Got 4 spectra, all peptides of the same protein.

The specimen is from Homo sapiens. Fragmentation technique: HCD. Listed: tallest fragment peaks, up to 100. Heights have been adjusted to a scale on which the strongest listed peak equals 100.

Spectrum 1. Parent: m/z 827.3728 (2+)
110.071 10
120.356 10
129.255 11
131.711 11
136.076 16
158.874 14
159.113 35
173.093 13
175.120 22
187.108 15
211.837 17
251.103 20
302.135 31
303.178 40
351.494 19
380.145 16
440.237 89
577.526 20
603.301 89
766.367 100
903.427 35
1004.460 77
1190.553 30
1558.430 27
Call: SVDYGQTHYYHQR
Confidence: 0.99
Annotated peaks: 110.071 imm(H); 136.076 imm(Y); 159.113 a2; 175.120 y1; 187.108 b2; 302.135 b3; 303.178 y2; 440.237 y3; 603.301 y4; 766.367 y5; 903.427 y6

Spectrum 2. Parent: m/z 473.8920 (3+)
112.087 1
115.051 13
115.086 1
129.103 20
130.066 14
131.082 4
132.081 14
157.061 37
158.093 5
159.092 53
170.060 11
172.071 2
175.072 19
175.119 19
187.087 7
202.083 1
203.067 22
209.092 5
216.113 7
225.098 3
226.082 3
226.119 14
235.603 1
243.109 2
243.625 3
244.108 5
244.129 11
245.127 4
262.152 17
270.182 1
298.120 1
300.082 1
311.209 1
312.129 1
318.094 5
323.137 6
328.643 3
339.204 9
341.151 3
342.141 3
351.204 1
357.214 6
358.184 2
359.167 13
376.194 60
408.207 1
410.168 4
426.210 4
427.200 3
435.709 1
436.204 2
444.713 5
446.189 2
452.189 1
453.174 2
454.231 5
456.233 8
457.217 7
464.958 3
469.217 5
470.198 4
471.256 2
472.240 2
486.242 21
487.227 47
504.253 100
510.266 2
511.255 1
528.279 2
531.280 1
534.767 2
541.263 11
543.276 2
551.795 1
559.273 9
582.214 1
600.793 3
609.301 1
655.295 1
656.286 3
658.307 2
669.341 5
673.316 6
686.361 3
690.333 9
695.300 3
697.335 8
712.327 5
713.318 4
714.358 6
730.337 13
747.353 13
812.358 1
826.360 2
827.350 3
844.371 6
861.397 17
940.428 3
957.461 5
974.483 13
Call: SDDKLNGWQNSR
Confidence: 0.99
Annotated peaks: 112.087 imm(R-NH3); 158.093 y1-NH3; 159.092 imm(W); 172.071 int NG; 175.072 a2; 175.119 y1; 202.083 int NS; 203.067 b2; 216.113 int GW-CO; 243.109 int QN; 243.625 y4-H2O^2+; 244.108 int GW; 244.129 int DK; 245.127 y2-NH3; 262.152 y2; 300.082 b3-H2O; 318.094 b3; 357.214 int DKL; 358.184 y3-H2O; 359.167 y3-NH3; 376.194 y3; 446.189 b4; 471.256 int DKLN; 472.240 int DDKL; 486.242 y4-H2O; 487.227 y4-NH3; 504.253 y4; 531.280 a5; 541.263 b5-H2O; 543.276 y9-NH3^2+; 551.795 y9^2+; 559.273 b5; 600.793 y10-NH3^2+; 609.301 y10^2+; 656.286 b6-NH3; 658.307 y11-NH3^2+; 673.316 b6; 690.333 y5; 712.327 b7-H2O; 713.318 b7-NH3; 730.337 b7; 747.353 y6; 844.371 y7-NH3; 861.397 y7; 957.461 y8-NH3; 974.483 y8

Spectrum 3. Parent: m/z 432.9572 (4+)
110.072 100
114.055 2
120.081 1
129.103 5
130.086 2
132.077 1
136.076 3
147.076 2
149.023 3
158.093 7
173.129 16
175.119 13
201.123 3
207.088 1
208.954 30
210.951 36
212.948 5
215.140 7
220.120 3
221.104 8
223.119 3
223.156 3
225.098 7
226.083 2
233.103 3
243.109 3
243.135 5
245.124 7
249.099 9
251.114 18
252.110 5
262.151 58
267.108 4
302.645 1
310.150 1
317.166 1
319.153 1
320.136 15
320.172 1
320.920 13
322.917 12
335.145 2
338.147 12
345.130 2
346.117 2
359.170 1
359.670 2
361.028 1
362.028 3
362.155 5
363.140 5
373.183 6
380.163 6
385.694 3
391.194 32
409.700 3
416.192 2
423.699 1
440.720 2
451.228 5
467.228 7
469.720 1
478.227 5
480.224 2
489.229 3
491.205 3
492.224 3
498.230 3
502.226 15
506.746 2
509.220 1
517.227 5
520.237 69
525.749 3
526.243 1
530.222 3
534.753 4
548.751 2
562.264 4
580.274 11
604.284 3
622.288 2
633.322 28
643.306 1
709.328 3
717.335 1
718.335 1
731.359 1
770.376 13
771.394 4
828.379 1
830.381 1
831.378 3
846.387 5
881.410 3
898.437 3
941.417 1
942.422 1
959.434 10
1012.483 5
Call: [Acetyl]-AHSIEHNQHIEESR
Confidence: 0.99
Annotated peaks: 110.072 imm(H); 114.055 b1; 158.093 y1-NH3; 173.129 int SI-CO; 175.119 y1; 201.123 int SI; 207.088 int HS-H2O; 215.140 int IE-CO; 223.119 a2; 225.098 int HS; 233.103 b2-H2O; 243.109 int NQ; 243.135 int IE; 245.124 y2-NH3; 249.099 int EH-H2O; 251.114 b2; 252.110 y4-NH3^2+; 262.151 y2; 267.108 int EH; 310.150 a3; 317.166 y5^2+; 320.136 b3-H2O; 338.147 b3; 359.170 b6^2+; 373.183 y3-H2O; 385.694 y6^2+; 391.194 y3; 416.192 b7^2+; 440.720 y7-H2O^2+; 451.228 b4; 467.228 int HSIE; 480.224 b8^2+; 498.230 y8-NH3^2+; 502.226 y4-H2O; 506.746 y8^2+; 517.227 int HNQH; 520.237 y4; 548.751 b9^2+; 562.264 b5-H2O; 580.274 b5; 633.322 y5; 717.335 b6; 770.376 y6; 831.378 b7; 881.410 y7-NH3; 898.437 y7; 941.417 b8-H2O; 942.422 b8-H2O iso1; 959.434 b8; 1012.483 y8

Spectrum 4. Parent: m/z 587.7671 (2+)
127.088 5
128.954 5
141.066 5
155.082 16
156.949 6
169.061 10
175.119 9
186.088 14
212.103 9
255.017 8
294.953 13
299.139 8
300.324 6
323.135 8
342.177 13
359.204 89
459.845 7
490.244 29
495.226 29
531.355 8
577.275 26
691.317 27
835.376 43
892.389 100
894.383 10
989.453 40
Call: ANPGGSNSMPSR
Confidence: 0.99
Annotated peaks: 127.088 int PG-CO; 155.082 int PG; 169.061 b2-NH3; 175.119 y1; 186.088 b2; 212.103 int NP; 323.135 b4-NH3; 342.177 y3-NH3; 359.204 y3; 490.244 y4; 495.226 y10^2+; 577.275 y5; 691.317 y6; 835.376 y8; 892.389 y9; 989.453 y10

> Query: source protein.
Protein Smaug homolog 1 (SAMD4A, Q9UPU9).

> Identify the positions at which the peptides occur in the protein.
AHSIEHNQHIEESR (110-123), SVDYGQTHYYHQR (168-180), SDDKLNGWQNSR (183-194), ANPGGSNSMPSR (644-655).

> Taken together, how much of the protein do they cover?
A total of 51 of 718 residues (7%).